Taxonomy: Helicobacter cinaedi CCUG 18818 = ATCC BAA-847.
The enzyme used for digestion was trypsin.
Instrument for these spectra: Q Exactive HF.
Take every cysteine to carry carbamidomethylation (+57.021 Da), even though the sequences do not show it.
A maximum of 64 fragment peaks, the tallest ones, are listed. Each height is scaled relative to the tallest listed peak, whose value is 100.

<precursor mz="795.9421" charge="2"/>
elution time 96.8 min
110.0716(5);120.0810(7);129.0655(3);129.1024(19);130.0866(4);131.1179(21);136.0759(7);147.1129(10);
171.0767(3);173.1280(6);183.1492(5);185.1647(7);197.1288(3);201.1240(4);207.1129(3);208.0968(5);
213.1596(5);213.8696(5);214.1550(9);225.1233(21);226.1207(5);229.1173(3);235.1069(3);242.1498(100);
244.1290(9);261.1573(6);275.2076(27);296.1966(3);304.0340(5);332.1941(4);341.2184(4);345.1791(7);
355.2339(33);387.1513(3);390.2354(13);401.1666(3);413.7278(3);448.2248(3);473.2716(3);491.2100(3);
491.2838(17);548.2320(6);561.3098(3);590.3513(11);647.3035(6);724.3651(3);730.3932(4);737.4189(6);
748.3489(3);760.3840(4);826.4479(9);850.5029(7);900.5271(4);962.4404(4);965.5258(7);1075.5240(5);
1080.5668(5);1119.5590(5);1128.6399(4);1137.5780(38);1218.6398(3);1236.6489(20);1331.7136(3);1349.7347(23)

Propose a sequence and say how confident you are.
IQLVGDDLFVTN(deam)KK (98%)

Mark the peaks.
F immonium (120.0810), y(1)-H2O (129.1024), y(1)-NH3 (130.0866), y(1) (147.1129), int. VT-CO (173.1280), int. LV-CO (185.1647), int. VT (201.1240), int. LV (213.1596), a(2) (214.1550), b(2)-NH3 (225.1233), int. DL (229.1173), b(2) (242.1498), int. N(deam)K (244.1290), int. LF (261.1573), y(2) (275.2076), int. QLV (341.2184), int. TN(deam)K (345.1791), b(3) (355.2339), int. VGDD (387.1513), y(3) (390.2354), int. GDDL (401.1666), y(4)-H2O (473.2716), int. DDLF (491.2100), y(4) (491.2838), y(5) (590.3513), y(13)-H2O 2+ (730.3932), y(6) (737.4189), y(7) (850.5029), y(8) (965.5258), y(9) (1080.5668), y(10)-H2O (1119.5590), y(10) (1137.5780), y(11)-H2O (1218.6398), y(11) (1236.6489), y(12)-H2O (1331.7136), y(12) (1349.7347)

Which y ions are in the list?
y1, y2, y3, y4, y5, y6, y7, y8, y9, y10, y11 and y12.

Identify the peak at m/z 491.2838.
Identity of m/z 491.2838: y(4) - the last 4 residues (TNKK), charge 1+.

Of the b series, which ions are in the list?
b2 and b3.